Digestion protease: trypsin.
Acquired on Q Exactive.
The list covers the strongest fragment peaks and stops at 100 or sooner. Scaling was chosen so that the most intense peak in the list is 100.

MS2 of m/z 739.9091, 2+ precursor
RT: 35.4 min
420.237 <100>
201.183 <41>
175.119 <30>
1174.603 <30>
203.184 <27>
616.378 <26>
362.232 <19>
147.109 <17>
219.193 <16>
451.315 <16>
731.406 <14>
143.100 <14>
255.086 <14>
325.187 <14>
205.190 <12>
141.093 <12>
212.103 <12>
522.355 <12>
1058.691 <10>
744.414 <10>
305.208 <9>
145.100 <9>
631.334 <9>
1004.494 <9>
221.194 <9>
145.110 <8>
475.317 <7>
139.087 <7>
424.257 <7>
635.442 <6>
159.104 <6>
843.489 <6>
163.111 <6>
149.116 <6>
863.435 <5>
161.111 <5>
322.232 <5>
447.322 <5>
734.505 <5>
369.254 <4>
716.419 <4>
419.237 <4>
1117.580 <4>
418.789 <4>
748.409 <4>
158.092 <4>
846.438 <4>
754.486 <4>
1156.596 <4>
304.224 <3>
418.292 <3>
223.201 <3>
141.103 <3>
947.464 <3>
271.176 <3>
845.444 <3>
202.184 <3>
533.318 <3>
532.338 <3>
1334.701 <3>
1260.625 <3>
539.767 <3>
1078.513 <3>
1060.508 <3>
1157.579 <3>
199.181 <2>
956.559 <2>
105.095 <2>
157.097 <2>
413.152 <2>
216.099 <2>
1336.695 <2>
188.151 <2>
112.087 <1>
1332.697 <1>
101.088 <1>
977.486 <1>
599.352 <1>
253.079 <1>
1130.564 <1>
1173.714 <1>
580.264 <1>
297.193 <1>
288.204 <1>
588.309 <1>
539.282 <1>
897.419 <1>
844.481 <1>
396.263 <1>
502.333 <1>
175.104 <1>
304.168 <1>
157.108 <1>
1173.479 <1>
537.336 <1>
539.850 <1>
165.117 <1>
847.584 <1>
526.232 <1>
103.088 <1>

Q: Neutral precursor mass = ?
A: 1477.804 Da; that is (m/z − 1.00728) times 2.

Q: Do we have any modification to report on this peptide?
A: Yes, this peptide has an iTRAQ 8-plex tag on the N-terminus.

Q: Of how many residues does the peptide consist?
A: It contains 11 residues.

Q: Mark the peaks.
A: 175.12: y1 +R, 288.20: y2 +I, 502.33: y4 +TL, 616.38: y5 +N, 731.41: y6 +D, 846.44: y7 +D, 947.46: y8 +T, 1004.49: y9 +G, 1117.58: y10 +L, 362.23: b1 +[iTRAQ8plex]-G, 475.32: b2 +L, 532.34: b3 +G, 748.41: b5 +TD, 863.44: b6 +D, 977.49: b7 +N, 1078.51: b8 +T, 157.11: y1-H2O, 158.09: y1-NH3, 271.18: y2-NH3, 599.35: y5-NH3, 845.44: b6-H2O, 1060.51: b8-H2O, 1174.60: b9-NH3, 447.32: a2, 112.09: immonium R-NH3

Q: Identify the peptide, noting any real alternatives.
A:
- [iTRAQ8plex]-GLGTDDNTLIR - 0.99